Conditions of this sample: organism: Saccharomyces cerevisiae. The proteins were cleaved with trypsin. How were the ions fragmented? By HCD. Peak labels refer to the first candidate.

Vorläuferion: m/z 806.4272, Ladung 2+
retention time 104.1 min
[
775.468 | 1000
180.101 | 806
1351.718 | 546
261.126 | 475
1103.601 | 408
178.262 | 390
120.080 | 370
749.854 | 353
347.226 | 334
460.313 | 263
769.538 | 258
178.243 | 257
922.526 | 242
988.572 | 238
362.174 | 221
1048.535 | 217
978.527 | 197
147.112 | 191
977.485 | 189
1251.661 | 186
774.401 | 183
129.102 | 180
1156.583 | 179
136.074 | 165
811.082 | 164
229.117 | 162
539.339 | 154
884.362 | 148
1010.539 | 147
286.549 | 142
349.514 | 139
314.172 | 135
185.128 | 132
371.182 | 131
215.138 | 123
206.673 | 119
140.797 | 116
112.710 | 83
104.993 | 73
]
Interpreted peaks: y1 +K at 147.112, y3 +SL at 347.226, y4 +I at 460.313, y7 +PFA at 775.468, y9 +NV at 988.572, y10 +D at 1103.601, y12 +TF at 1351.718, b2 +LM(+15.99) at 261.126, b3 +T at 362.174, y1-H2O at 129.102, internal-AI at 185.128, immonium F at 120.080
Potential peptides:
* LM(+15.99)TFDNVPFAISLK: 0.99
Modifications: oxidation on M2
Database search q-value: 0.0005